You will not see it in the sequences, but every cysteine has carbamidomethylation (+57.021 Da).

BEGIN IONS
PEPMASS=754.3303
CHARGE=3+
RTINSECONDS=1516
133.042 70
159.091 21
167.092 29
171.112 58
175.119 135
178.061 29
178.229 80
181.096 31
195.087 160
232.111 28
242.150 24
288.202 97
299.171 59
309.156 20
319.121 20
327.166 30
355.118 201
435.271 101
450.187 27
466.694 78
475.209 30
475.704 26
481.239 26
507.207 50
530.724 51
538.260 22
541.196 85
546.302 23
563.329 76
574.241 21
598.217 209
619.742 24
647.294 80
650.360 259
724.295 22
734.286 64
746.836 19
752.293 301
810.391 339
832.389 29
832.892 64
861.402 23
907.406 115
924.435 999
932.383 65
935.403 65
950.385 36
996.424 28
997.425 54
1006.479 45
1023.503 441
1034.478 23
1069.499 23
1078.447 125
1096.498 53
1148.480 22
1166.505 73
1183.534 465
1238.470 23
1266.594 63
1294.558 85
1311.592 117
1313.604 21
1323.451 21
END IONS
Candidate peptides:
1. GHCWGPGPTQCVNCSQFLR 99%
Mods: only the fixed ones | Elemental formula: C95H141N31O28S3 | Error: -1.5 ppm | Share of listed intensity explained: 85% | Bond coverage: 15 of 18 | From protein: Receptor tyrosine-protein kinase erbB-2 (ERBB2, P04626) | Residues: 518-536 | Residues the ladder does not order: G1-H2, P6-G7, P8-T9
Ion assignments:
924.435: y7
1183.534: y9
1023.503: y8
810.391: y6
752.293: b7
650.360: y5
598.217: b5
355.118: b3
195.087: b2
175.119: y1
1078.447: b10
1311.592: y10
907.406: y7-NH3
435.271: y3
288.202: y2
1294.558: y10-NH3
541.196: b4
647.294: y10-H2O^2+
466.694: b9-H2O^2+
563.329: y4
1166.505: y9-NH3
133.042: C(cam) immonium
932.383: b9-H2O
734.286: b7-H2O
530.724: b10-H2O^2+
1006.479: y8-NH3
950.385: b9
327.166: internal PTQ
832.389: y14^2+
178.061: b3^2+
167.092: a2
481.239: internal PGPTQ
475.704: b9^2+
619.742: b11^2+
1238.470: b11
546.302: y4-NH3
724.295: a7
159.091: W immonium
309.156: internal GPGP
746.836: y12-NH3^2+

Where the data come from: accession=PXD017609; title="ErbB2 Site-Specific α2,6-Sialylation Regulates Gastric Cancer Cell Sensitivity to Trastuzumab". Material from Homo sapiens was analysed. Experimental condition: material: ErbB2 immunoprecipitate, gel band. The protease here was trypsin. Measured on Orbitrap Fusion (HCD).